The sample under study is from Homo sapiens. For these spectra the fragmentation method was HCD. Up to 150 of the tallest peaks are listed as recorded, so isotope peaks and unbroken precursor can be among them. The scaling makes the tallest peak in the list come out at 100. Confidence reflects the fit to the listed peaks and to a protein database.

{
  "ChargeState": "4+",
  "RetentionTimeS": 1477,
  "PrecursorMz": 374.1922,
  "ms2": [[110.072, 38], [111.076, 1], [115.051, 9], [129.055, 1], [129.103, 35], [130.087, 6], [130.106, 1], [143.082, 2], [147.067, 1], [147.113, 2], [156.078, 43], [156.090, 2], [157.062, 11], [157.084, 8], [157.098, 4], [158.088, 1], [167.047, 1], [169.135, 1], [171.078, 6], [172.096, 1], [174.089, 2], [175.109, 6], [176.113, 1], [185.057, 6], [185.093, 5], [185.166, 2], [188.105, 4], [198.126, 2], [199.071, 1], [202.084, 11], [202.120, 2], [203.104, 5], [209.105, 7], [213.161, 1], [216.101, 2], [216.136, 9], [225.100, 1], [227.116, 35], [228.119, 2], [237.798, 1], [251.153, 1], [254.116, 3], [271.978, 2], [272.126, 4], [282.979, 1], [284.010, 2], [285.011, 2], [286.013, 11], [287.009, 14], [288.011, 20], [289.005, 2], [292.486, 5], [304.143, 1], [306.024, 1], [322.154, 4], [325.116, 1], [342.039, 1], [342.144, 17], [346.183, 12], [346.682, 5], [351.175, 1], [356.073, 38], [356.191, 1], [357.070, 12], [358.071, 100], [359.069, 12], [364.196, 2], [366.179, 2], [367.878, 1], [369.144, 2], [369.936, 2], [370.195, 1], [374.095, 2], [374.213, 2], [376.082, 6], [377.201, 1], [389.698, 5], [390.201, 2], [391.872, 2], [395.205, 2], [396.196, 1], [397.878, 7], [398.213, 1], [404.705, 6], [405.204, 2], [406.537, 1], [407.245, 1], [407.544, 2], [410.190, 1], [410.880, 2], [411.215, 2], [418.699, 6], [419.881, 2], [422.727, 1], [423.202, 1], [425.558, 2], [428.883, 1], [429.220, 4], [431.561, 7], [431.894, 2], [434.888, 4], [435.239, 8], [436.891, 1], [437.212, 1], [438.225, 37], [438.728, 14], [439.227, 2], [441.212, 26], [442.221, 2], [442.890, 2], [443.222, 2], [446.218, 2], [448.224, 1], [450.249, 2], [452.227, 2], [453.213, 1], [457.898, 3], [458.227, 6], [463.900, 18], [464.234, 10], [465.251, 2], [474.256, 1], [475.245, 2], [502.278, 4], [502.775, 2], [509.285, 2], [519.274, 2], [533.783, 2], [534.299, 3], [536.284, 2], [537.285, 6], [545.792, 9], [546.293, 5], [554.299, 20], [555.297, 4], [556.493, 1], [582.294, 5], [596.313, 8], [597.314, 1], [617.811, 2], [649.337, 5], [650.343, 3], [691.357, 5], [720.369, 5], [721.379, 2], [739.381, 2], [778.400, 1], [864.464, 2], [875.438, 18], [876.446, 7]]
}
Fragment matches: 156.078 [y1], 227.116 [y2], 342.144 [y3], 441.212 [y4], 554.299 [y5], 691.357 [y6], 346.183 [y6(2+)], 389.698 [y7(2+)], 875.438 [y8], 438.225 [y8(2+)], 292.486 [y8(3+)], 502.278 [y9(2+)], 545.792 [y10(2+)], 364.196 [y10(3+)], 596.313 [y11(2+)], 397.878 [y11(3+)], 431.561 [y12(3+)], 202.084 [b2], 209.105 [y2-18], 423.202 [y4-18], 536.284 [y5-18], 429.220 [y8-18(2+)], 185.057 [b2-17], 174.089 [a2], 369.936 [precursor-17(4+)], 304.143 [int(PSH-18)], 322.154 [int(PSH)], 435.239 [int(PSHL)], 450.249 [int(KPSH)], 465.251 [int(HLVD)], 649.337 [int(PSHLVD)], 110.072 [imm(H)], 111.076 [imm(H) M+1], 228.119 [y2 M+1], 346.682 [y6(2+) M+1], 390.201 [y7(2+) M+1], 398.213 [y11(3+) M+1], 431.894 [y12(3+) M+1], 438.728 [y8(2+) M+1], 439.227 [y8(2+) M+2], 502.775 [y9(2+) M+1], 546.293 [y10(2+) M+1], 555.297 [y5 M+1], 650.343 [int(PSHLVD) M+1], 876.446 [y8 M+1]
Suggested sequence: SNTTSKPSHLVDAH 99%
Theoretical neutral mass: 1492.7270 Da
Intensity explained: 44%
Bond coverage: 12 of 13
From protein: Histone-binding protein RBBP7 (RBBP7, Q16576)
Protein's organism: Homo sapiens
Observed mass: 1492.740 Da